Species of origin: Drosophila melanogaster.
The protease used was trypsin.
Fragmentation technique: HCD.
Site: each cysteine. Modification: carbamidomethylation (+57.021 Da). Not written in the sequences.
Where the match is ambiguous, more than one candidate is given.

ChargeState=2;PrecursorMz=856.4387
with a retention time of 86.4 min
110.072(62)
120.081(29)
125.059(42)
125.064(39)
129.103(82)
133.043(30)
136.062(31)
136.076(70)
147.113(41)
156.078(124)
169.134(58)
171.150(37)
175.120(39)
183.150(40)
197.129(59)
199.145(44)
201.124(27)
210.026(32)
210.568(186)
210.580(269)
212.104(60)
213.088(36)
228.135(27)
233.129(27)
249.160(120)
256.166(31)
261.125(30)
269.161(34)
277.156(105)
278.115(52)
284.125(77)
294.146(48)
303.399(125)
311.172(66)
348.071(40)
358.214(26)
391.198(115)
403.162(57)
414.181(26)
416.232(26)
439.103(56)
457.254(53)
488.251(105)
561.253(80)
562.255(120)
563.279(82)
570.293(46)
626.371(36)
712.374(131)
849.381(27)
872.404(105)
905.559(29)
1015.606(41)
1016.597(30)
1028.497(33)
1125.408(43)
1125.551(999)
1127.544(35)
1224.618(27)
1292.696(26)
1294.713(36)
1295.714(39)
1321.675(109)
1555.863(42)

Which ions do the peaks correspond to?
175.120	y1 +R
457.254	y4 +PAN
712.374	y7 +PSA
872.404	y8 +C
1028.497	y10 +GV
1125.551	y11 +P
563.279	y11²⁺
1224.618	y12 +V
1321.675	y13 +P
277.156	b2 +IY
391.198	b3 +N
488.251	b4 +P
570.293	b5-NH3
249.160	a2
169.134	internal PV-CO
197.129	internal PV
212.104	internal NP
278.115	internal YN
311.172	internal NPV
414.181	internal PGVC
133.043	immonium C(cam)
136.076	immonium Y

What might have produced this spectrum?
IYNPVPGVCPSAPANR
Confidence in the match: very strong, 99%

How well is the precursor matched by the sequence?
The mass error is +6.8 ppm, as the calculated m/z is 856.4329.

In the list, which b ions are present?
b2, b3 and b4.